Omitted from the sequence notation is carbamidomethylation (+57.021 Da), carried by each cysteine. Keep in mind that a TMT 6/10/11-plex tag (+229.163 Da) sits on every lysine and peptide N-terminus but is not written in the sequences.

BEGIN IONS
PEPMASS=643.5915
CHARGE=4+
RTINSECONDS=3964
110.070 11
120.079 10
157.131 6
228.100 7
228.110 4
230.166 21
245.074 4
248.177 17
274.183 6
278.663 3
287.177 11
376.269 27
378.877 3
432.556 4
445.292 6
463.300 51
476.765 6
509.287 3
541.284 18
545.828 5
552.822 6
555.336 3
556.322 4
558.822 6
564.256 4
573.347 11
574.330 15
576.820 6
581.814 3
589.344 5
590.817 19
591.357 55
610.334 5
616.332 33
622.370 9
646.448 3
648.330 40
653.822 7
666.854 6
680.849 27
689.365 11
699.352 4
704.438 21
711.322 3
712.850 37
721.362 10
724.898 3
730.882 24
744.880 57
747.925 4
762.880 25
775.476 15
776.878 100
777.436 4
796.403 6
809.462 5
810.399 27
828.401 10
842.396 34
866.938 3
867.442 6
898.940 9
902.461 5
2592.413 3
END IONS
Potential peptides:
#1 M[+15.9949]SMKEVDEQMLAIQSK: 0.75
#2 MSM[+15.9949]KEVDEQMLAIQSK: 0.25
The doubt is over which residue is modified.
Organism: Mus musculus
Annotation under the best match: 376.269 -> y1; 463.300 -> y2; 591.357 -> y3; 704.438 -> y4; 775.476 -> y5; 574.330 -> y8++; 476.765 -> b4++; 541.284 -> b5++; 590.817 -> b6++; 648.330 -> b7++; 712.850 -> b8++; 776.878 -> b9++; 842.396 -> b10++; 898.940 -> b11++; 445.292 -> y2-H2O; 573.347 -> y3-H2O; 287.177 -> y3-H2O++; 581.814 -> b6-H2O++; 245.074 -> int(DE); 230.166 -> cleaved tag

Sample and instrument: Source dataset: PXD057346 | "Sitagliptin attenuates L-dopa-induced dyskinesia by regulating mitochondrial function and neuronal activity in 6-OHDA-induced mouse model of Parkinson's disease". In terms of species, the sample is from Mus musculus. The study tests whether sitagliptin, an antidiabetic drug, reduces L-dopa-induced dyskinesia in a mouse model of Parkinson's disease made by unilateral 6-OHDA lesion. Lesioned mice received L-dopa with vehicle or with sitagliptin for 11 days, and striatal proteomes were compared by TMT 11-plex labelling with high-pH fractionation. Conditions of this sample: run type: fraction series; material: striatum; mixed conditions: vehicle + L-dopa and sitagliptin + L-dopa; fraction: fraction 03. The protein sample was treated with trypsin for digestion. Fragmentation by HCD; spectra measured on Orbitrap Exploris 240.